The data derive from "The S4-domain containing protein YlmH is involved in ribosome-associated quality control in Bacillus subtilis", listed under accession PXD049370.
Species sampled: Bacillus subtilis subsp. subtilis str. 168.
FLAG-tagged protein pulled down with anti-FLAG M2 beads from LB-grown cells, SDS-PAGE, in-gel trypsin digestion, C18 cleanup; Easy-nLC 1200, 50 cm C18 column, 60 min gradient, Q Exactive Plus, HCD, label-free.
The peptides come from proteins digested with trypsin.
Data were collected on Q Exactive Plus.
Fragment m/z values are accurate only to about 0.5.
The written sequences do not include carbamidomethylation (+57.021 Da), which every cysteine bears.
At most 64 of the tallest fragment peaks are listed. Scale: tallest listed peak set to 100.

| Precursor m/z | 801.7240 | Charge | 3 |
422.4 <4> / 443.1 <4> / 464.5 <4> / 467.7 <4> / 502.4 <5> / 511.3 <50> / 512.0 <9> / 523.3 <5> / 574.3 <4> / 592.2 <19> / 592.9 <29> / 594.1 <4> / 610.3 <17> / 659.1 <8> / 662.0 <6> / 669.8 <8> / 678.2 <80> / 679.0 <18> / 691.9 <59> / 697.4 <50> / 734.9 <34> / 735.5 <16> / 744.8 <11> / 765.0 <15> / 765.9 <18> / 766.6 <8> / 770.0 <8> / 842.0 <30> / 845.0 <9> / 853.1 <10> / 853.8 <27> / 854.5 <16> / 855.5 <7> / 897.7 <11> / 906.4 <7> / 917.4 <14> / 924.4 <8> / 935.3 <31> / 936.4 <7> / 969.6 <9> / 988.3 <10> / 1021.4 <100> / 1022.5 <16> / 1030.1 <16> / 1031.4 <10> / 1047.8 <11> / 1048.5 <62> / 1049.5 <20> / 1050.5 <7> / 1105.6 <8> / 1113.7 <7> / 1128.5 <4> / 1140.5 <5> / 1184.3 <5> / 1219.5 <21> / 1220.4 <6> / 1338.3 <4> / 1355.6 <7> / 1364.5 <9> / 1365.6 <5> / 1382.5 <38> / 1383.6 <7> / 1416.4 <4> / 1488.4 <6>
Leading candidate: LEDAYETLLGNYPAGVSSTSTSK [firm, 99%]
Modified residues: none
Calculated monoisotopic mass: 2402.1489 Da
Precursor error: +0.5 ppm
Matched intensity: 74%
Bonds covered: 13 of 22
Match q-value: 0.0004
Protein match: Type II restriction enzyme BsuMI component YdiR (ydiR, O35025)
Organism: Bacillus subtilis
Observed mass: 2402.150 Da
Peak assignments: 422.4 is y_4 | 523.3 is y_5 +T | 610.3 is y_6 +S | 697.4 is y_7 +S | 924.4 is y_10 +AGV | 1021.4 is y_11 +P | 511.3 is y_11++ | 592.9 is y_12++ +Y | 1355.6 is y_14 +GN | 678.2 is y_14++ | 734.9 is y_15++ +L | 842.0 is y_17++ +TL | 988.3 is y_19++ +YE | 592.2 is b_5 | 935.3 is b_8 +ETL | 1048.5 is b_9 +L | 1105.6 is b_10 +G | 1219.5 is b_11 +N | 1382.5 is b_12 +Y | 691.9 is b_12++ | 853.8 is b_16++ | 502.4 is y_11-H2O++ | 574.3 is b_5-H2O | 917.4 is b_8-H2O | 845.0 is b_16-H2O++ | 897.7 is b_17++ or y_18-H2O++ | 936.4 is b_8 13C | 1022.5 is y_11 13C | 1049.5 is b_9 13C | 1220.4 is b_11 13C | 1383.6 is b_12 13C